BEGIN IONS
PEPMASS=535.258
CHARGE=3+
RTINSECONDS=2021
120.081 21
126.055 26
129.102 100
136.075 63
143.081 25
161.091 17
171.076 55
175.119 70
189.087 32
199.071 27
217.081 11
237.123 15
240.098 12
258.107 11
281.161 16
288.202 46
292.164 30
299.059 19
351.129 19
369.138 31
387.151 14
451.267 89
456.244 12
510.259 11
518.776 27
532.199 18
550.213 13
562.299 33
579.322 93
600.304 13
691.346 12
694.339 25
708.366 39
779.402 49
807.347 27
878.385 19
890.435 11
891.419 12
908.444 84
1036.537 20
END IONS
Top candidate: ESSTYKEAEQYIR, very strong, 99%
Modifications: none; Molecular formula: C69H106N18O26; Theoretical neutral mass: 1602.7526 Da; Share of listed intensity explained: 70%; Measured neutral mass: 1602.752 Da; Order not shown by the fragments: E1-S2, S3-T4
Annotation:
  136.075 immonium Y
  175.119 y1
  189.087 a2
  199.071 b2-H2O
  217.081 b2
  240.098 int(EQ-H2O)
  258.107 int(EQ)
  288.202 y2
  292.164 int(YK)
  387.151 b4-H2O
  451.267 y3
  510.259 y8-NH3++
  518.776 y8++
  550.213 b5-H2O
  562.299 y4-NH3
  579.322 y4
  600.304 y9++
  694.339 y11++
  708.366 y5
  779.402 y6
  807.347 b7-H2O
  878.385 b8-H2O
  890.435 y7-H2O
  891.419 y7-NH3
  908.444 y7
  1036.537 y8

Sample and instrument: Sample from Aspergillus brasiliensis CBS 101740. Shotgun proteomics compared Aspergillus brasiliensis conidia exposed to a high-fluence pulsed-light treatment (xenon lamp) with untreated conidia, to assess molecular alterations such as oxidative damage. Four biological replicates per condition, label-free. Experimental condition: strain: CBS 101740; material: conidia; treatment: pulsed light; dose: 1.24 J/cm2. The digestion used trypsin. The peptides were measured on Q Exactive HF.